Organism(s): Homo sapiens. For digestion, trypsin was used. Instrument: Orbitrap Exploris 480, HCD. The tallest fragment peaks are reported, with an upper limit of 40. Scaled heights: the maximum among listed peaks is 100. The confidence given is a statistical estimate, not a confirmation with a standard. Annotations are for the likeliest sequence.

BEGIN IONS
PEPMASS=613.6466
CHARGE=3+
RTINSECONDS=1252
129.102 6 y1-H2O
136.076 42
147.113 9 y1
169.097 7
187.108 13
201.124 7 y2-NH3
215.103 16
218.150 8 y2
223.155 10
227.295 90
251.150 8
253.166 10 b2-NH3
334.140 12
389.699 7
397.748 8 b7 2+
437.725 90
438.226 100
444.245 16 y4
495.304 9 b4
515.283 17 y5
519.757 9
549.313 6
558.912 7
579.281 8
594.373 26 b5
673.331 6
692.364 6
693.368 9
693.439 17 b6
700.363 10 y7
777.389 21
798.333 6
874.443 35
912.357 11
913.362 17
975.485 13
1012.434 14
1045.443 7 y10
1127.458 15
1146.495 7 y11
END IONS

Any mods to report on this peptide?
No, nothing to report.

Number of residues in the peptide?
17 residues in total.

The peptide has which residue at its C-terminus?
Lysine, i.e. K.

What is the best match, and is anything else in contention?
LRPQVVTDDDGQAPEAK, 99%